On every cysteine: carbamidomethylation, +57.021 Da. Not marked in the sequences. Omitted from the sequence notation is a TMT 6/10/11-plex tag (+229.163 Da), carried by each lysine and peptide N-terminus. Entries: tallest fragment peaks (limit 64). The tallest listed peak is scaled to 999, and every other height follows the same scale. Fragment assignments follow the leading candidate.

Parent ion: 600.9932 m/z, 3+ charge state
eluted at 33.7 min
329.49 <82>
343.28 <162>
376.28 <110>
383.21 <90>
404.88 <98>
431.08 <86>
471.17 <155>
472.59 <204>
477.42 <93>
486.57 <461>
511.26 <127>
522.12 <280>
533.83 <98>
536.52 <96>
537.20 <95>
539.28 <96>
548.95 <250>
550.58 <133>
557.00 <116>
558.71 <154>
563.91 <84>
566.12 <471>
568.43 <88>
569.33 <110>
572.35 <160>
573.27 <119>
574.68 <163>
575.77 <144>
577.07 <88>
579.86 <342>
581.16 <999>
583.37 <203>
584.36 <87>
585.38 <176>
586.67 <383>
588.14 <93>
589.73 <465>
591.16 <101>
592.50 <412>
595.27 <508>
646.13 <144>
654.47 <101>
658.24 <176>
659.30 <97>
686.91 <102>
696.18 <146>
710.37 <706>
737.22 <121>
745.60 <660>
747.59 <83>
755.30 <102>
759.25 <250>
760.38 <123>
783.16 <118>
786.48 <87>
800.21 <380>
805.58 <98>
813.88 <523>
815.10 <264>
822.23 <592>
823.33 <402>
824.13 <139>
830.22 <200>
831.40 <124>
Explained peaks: b11(2+) 710.37 | b12(2+) 745.60 | b13(2+) 813.88 | parent-18(3+) 595.27 | b7(2+) 486.57 | y6 759.25 | y7 830.22 | y5 658.24 | b4(2+) 343.28 | b9(2+) 572.35 | y10(2+) 558.71 | y4 511.26 | y7 M+1 831.40 | y6 M+1 760.38 | y5 M+1 659.30 | y3 383.21
Candidate: GRLESAQATFQAHR [99%]
Modified residues: only the fixed ones
Chemical formula: C74[13C]4H126N25[15N]O23
Matched intensity: 32%
Bonds covered: 8 of 13
From protein: Arfaptin-2 (ARFIP2, P53365)
Residues: 256-269
Species: Homo sapiens

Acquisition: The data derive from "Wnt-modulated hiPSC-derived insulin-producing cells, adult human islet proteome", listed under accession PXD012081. The material is from Homo sapiens. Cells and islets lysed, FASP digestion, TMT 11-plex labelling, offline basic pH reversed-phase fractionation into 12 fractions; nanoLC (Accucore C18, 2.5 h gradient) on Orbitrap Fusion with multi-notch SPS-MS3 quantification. Conditions of this sample: run type: fraction series; material: hiPSC-derived pancreatic endocrine cells and adult pancreatic islets (mixed in TMT pool); extract: basic pH reversed-phase peptide fraction. The proteins were cleaved with trypsin. Spectra were recorded on Orbitrap Fusion using CID fragmentation. MS2 resolution: low (0.5 m/z tolerance).